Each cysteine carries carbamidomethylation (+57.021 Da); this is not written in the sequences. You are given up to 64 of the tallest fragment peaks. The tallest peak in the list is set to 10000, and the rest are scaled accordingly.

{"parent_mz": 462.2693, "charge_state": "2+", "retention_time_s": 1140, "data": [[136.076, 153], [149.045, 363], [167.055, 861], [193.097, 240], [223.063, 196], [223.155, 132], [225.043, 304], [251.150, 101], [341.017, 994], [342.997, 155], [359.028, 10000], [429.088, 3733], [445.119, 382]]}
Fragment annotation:
- 251.150: b2+
- 223.155: a2+
Putative peptide: HITPTGIGK, probability 60%
Neutral mass: 922.524 Da

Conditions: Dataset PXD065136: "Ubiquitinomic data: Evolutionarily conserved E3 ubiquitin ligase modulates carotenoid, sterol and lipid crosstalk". Organism(s): Phaffia rhodozyma. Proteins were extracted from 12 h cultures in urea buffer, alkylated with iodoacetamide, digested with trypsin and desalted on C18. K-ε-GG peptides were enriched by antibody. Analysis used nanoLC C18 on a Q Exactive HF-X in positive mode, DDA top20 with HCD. Experimental condition: strain: CBS 6938; material: cells; time: 12 h culture; extract: K-ε-GG ubiquitin remnant peptide enrichment. The protease used was trypsin. Instrument: Q Exactive HF-X; fragmentation: HCD.